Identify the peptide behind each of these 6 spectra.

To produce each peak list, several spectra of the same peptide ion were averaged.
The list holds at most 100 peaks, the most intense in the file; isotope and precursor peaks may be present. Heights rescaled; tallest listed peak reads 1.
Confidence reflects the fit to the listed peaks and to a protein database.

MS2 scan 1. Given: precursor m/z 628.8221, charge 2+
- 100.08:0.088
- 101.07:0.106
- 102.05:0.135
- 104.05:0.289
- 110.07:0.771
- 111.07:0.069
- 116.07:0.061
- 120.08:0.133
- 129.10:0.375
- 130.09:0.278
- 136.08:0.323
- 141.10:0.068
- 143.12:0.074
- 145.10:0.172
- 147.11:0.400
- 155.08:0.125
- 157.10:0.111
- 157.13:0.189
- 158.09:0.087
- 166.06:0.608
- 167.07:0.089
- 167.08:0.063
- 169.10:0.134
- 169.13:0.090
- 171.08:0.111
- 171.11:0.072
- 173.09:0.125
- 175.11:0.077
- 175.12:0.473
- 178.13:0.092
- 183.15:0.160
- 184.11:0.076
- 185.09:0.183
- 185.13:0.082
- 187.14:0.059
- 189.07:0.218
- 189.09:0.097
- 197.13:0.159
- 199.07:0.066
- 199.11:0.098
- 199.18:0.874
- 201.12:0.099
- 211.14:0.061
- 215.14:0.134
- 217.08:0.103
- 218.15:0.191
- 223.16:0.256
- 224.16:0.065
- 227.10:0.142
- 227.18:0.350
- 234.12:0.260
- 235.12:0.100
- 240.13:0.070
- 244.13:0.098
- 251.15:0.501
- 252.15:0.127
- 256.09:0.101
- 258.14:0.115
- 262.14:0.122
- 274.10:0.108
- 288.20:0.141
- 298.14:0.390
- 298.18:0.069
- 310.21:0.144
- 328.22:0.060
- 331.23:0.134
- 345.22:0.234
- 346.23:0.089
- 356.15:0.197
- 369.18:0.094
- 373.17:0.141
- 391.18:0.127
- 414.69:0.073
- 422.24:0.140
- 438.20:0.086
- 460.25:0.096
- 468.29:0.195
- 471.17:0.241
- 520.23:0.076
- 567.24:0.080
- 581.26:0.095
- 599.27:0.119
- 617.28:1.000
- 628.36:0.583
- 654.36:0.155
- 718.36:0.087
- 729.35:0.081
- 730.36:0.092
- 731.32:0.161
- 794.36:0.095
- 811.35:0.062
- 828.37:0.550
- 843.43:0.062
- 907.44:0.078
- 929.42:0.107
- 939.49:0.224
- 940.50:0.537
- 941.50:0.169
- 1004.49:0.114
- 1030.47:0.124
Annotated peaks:
mz,ion
147.11,y1
262.14,y2
391.18,y3
520.23,y4
617.28,y5
731.32,y6
828.37,y7
414.69,y7++
929.42,y8
1030.47,y9
227.18,b2
328.22,b3
129.10,y1-H2O
130.09,y1-NH3
244.13,y2-H2O
373.17,y3-H2O
599.27,y5-H2O
811.35,y7-NH3
310.21,b3-H2O
199.18,a2
356.15,internal-PEE
438.20,internal-PNPE
471.17,internal-PEED
567.24,internal-PNPEE
102.05,imm E
Best candidate: LLTTPNPEEDK
Confidence in the match: 0.99
Chemical formula: C54H89N13O21

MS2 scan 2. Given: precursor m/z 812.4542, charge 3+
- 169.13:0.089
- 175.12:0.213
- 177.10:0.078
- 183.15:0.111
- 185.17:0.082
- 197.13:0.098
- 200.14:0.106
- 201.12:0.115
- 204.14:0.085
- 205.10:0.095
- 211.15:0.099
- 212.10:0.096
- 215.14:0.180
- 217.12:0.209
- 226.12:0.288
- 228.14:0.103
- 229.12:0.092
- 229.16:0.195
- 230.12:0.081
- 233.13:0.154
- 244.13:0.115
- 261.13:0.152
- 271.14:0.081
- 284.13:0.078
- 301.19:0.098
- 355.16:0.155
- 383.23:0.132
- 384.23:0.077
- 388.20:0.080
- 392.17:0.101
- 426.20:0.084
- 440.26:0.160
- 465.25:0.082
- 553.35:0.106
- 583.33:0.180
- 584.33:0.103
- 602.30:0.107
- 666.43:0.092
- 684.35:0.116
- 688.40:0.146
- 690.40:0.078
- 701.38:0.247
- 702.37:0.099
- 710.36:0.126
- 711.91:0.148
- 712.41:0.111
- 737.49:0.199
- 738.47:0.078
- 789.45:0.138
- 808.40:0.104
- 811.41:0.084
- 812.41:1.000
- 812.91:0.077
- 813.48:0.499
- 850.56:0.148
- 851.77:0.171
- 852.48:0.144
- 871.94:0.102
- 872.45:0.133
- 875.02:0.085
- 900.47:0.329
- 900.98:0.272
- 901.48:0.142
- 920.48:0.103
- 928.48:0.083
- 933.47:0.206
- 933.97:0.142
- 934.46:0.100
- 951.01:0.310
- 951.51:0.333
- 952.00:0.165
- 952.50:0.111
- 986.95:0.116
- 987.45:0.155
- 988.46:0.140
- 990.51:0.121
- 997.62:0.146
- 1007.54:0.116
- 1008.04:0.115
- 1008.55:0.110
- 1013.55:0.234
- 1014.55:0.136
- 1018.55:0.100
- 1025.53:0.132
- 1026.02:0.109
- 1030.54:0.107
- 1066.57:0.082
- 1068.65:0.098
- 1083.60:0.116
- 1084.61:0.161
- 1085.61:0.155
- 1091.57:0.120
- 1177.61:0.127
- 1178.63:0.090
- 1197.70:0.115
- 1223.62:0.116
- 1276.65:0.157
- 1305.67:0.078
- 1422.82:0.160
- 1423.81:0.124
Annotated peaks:
mz,ion
204.14,y2
440.26,y4
553.35,y5
666.43,y6
850.56,y8
997.62,y9
1068.65,y10
1197.70,y11
1422.82,y13
711.91,y13++
388.20,b3
900.47,b8
1013.55,b9
684.35,b12++
271.14,b5-NH3++
355.16,internal-PQE
426.20,internal-PQEA
712.41,y13++ isotope
901.48,b8 isotope
1014.55,b9 isotope
1423.81,y13 isotope
Best candidate: MKQIGNVELPQEAFLAILHVGK
Confidence in the match: 0.99
Chemical formula: C111H183N29O30S

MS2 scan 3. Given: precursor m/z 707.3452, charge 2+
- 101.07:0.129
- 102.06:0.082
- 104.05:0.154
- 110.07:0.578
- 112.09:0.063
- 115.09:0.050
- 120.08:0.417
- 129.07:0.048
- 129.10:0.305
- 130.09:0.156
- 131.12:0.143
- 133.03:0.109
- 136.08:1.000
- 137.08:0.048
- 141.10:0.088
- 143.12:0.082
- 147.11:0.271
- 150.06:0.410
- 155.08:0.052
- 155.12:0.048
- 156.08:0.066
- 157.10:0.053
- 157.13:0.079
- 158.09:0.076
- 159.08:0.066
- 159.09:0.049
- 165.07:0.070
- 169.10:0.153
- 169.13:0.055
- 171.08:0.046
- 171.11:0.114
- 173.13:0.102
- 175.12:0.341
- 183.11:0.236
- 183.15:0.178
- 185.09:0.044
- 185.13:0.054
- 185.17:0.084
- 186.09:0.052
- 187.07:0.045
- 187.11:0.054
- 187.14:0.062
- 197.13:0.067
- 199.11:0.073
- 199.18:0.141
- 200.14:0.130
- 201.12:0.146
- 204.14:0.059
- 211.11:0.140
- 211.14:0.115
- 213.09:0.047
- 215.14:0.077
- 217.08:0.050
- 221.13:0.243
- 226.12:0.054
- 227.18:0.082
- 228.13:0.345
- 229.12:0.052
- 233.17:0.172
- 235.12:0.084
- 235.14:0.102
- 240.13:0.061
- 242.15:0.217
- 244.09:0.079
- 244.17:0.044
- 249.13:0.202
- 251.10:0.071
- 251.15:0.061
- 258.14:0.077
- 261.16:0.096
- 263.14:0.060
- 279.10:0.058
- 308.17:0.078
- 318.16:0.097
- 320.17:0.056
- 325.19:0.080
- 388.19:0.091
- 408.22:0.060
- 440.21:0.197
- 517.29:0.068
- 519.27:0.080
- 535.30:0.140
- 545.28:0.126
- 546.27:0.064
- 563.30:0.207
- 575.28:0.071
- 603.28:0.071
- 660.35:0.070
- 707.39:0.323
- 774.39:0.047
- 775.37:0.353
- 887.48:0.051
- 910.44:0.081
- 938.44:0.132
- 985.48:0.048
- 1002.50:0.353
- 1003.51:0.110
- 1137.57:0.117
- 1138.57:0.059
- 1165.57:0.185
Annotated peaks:
mz,ion
150.06,y1
249.13,y2
228.13,b2
325.19,b3
563.30,b5
660.35,b6
774.39,b7
887.48,b8
1002.50,b9
1165.57,b10
211.11,b2-NH3
408.22,b4-H2O
545.28,b5-H2O
546.27,b5-NH3
985.48,b9-NH3
200.14,a2
535.30,a5
1137.57,a10
440.21,internal-PNID
603.28,internal-PNIDY
104.05,imm M
110.07,imm H
136.08,imm Y
137.08,imm Y isotope
1003.51,b9 isotope
1138.57,a10 isotope
Best candidate: LNPTHPNIDYVM
Confidence in the match: 0.99
Chemical formula: C63H96N16O19S

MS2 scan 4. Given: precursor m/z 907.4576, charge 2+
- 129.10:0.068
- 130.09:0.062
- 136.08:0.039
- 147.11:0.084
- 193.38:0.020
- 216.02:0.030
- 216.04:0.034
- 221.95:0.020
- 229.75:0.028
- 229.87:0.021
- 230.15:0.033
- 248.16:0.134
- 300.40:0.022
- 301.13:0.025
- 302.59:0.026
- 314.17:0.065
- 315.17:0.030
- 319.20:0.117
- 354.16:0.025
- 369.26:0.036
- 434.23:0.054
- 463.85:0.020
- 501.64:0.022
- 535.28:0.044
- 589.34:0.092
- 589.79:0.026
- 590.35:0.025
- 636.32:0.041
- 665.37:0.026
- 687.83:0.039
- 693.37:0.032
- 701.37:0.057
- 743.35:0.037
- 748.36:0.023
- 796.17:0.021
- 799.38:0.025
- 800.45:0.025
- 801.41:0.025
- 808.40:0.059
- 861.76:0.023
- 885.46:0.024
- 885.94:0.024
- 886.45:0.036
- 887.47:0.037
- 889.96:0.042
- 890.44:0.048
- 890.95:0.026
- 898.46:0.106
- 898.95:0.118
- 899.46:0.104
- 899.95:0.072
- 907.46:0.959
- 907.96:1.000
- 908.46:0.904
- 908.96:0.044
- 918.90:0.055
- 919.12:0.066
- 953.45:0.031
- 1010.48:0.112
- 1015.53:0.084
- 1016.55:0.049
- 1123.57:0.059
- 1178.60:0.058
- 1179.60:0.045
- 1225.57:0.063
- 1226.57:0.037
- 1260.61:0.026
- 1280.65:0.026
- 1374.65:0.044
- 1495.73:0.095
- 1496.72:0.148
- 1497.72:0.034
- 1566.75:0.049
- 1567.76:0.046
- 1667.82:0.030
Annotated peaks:
mz,ion
147.11,y1
248.16,y2
319.20,y3
434.23,y4
535.28,y5
636.32,y6
799.38,y7
1225.57,y11
801.41,y14++
369.26,b3
589.34,b5
800.45,b7
887.47,b8
1015.53,b9
1178.60,b10
589.79,b10++
1495.73,b13
748.36,b13++
1566.75,b14
1667.82,b15
129.10,y1-H2O
130.09,y1-NH3
230.15,y2-H2O
898.46,p-H2O++
898.95,p-NH3++
907.46,p++
136.08,imm Y
590.35,b5 isotope
899.46,p-NH3++ isotope
899.95,p-NH3++ 2nd isotope
907.96,p++ isotope
908.46,p++ 2nd isotope
908.96,p++ 3rd isotope
1016.55,b9 isotope
1179.60,b10 isotope
1226.57,y11 isotope
1496.72,b13 isotope
1497.72,b13 2nd isotope
1567.76,b14 isotope
Best candidate: LVRGYPNSQYTTDATK
Confidence in the match: 0.99
Chemical formula: C79H124N22O27

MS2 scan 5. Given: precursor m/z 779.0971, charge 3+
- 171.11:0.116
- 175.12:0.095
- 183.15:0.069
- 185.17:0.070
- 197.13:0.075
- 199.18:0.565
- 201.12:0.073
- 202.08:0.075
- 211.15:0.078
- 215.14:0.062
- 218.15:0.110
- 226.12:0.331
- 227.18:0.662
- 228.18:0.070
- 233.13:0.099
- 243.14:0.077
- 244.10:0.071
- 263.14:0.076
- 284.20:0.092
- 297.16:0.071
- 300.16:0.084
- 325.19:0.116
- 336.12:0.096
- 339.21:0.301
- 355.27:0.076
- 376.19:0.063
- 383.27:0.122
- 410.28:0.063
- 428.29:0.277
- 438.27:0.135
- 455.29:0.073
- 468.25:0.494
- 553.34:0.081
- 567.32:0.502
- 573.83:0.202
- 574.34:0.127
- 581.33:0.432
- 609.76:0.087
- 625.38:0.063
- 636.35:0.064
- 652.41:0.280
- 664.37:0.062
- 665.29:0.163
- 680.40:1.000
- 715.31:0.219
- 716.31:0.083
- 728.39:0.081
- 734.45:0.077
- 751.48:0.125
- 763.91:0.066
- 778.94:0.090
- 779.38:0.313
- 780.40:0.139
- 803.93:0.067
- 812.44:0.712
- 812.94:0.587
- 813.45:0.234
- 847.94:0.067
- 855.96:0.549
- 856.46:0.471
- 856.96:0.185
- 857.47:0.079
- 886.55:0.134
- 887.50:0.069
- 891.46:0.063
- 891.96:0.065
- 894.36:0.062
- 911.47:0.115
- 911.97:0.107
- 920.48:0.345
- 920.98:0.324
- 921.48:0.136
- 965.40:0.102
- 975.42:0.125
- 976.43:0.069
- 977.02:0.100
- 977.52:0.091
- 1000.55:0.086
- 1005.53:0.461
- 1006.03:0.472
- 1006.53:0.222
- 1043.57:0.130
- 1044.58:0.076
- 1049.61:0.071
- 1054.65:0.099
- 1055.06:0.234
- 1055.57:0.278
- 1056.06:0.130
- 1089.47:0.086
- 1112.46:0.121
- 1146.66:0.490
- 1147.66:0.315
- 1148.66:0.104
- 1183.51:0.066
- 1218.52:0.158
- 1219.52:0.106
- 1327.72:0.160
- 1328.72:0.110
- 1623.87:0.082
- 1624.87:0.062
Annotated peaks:
mz,ion
218.15,y2
428.29,y4
1043.57,y9
1327.72,y12
664.37,y12++
728.39,y13++
763.91,y14++
1623.87,y15
812.44,y15++
855.96,y16++
920.48,y17++
977.02,y18++
1005.53,y19++
1055.06,y20++
227.18,b2
383.27,b4
201.12,y2-NH3
410.28,y4-H2O
803.93,y15-NH3++
911.47,y17-H2O++
199.18,a2
355.27,a4
297.16,internal-PAQ
300.16,internal-GLE
228.18,b2 isotope
812.94,y15++ isotope
813.45,y15++ 2nd isotope
856.46,y16++ isotope
856.96,y16++ 2nd isotope
857.47,y16++ 3rd isotope
911.97,y17-H2O++ isotope
920.98,y17++ isotope
921.48,y17++ 2nd isotope
977.52,y18++ isotope
1006.03,y19++ isotope
1006.53,y19++ 2nd isotope
1044.58,y9 isotope
1055.57,y20++ isotope
1056.06,y20++ 2nd isotope
1328.72,y12 isotope
1624.87,y15 isotope
Best candidate: LLVGLESPAQGNISWRGEPLAK
Confidence in the match: 0.99
Chemical formula: C105H171N29O31

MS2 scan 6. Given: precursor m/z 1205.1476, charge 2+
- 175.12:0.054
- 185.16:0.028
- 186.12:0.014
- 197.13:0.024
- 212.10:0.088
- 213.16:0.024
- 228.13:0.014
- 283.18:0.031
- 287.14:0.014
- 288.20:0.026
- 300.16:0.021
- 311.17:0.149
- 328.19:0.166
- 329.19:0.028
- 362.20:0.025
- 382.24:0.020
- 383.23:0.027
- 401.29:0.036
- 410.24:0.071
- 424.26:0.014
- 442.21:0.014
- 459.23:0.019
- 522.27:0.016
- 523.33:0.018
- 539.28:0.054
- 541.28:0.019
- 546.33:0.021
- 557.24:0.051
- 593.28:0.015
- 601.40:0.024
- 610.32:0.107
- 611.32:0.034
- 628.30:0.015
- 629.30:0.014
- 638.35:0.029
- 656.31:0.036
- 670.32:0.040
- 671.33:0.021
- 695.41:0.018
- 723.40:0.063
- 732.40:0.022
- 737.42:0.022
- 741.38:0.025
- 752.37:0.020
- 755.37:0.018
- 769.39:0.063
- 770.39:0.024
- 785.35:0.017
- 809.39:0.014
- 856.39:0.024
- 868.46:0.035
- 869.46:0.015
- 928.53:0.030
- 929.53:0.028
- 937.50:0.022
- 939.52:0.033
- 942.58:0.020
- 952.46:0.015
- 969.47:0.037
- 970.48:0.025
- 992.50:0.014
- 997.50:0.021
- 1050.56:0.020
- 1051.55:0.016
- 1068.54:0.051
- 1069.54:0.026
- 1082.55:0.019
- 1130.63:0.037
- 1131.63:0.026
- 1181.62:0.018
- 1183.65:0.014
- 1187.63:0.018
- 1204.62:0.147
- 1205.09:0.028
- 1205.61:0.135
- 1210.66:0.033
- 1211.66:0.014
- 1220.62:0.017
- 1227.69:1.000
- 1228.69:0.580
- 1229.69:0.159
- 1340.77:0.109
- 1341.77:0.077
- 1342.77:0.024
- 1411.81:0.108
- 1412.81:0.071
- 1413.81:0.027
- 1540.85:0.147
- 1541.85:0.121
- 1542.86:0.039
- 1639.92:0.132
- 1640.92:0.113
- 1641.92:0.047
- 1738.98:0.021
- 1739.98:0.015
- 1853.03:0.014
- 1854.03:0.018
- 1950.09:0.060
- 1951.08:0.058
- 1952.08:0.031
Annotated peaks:
mz,ion
175.12,y1
288.20,y2
401.29,y3
601.40,y5
942.58,y8
1130.63,y10
1227.69,y11
1340.77,y12
1411.81,y13
1540.85,y14
1639.92,y15
1738.98,y16
1854.03,y17
213.16,b2
328.19,b3
459.23,b4
1210.66,y11-NH3
752.37,b7-H2O
185.16,a2
228.13,internal-NI
300.16,internal-VEA
329.19,b3 isotope
1131.63,y10 isotope
1211.66,y11-NH3 isotope
1228.69,y11 isotope
1229.69,y11 2nd isotope
1341.77,y12 isotope
1342.77,y12 2nd isotope
1412.81,y13 isotope
1413.81,y13 2nd isotope
1541.85,y14 isotope
1542.86,y14 2nd isotope
1640.92,y15 isotope
1641.92,y15 2nd isotope
1739.98,y16 isotope
Best candidate: LVDMPN(deam)VVEAIPGMNNITVILR
Confidence in the match: 0.99
Chemical formula: C106H181N27O32S2

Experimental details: Organism: Escherichia coli. Fragmentation: HCD.